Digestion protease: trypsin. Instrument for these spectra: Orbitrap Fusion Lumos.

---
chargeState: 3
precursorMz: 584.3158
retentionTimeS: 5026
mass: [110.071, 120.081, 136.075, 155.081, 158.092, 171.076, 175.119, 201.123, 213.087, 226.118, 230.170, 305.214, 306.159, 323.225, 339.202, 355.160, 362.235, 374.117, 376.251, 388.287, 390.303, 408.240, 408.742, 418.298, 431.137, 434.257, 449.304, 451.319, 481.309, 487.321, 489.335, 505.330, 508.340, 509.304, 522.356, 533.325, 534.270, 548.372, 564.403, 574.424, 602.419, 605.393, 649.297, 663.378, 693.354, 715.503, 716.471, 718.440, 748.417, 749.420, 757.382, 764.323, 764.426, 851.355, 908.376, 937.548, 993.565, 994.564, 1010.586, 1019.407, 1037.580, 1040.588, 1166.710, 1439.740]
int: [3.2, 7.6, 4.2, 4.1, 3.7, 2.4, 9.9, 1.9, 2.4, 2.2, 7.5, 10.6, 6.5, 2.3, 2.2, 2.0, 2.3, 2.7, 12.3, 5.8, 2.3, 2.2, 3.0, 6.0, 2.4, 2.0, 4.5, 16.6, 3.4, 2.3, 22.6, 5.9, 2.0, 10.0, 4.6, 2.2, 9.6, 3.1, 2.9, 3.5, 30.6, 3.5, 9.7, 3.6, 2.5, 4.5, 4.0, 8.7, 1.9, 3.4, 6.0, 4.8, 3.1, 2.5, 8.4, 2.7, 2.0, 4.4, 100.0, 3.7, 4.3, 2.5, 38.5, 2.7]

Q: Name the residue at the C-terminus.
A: Arginine, R.

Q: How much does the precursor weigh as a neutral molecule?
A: 1749.926 Da [(m/z − 1.00728) × 3].

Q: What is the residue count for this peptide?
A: The peptide is 13 residues long.

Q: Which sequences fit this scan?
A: (+304.21)-ALLIQGSN(+0.98)DVEMR
Match probability: 0.99
Alternatives: n/a

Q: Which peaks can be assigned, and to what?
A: 175.119 y1+, 306.159 y2+, 534.270 y4+, 649.297 y5+, 764.323 y6+, 851.355 y7+, 908.376 y8+, 376.251 b1+, 489.335 b2+, 602.419 b3+, 715.503 b4+, 158.092 y1-NH3+, 1019.407 y9-NH3+, 574.424 a3+, 305.214 intact tag

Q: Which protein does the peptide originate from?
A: Collagen alpha-1(II) chain (Col2a1, P28481), residues 1410 to 1422.

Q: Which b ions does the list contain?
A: b1, b2, b3 and b4.

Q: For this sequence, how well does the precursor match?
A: m/z (calc) = 584.3158; error = 0.0 ppm.

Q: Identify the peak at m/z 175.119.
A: What appears at m/z 175.119 is y1+, namely the last residue (R), charge 1+.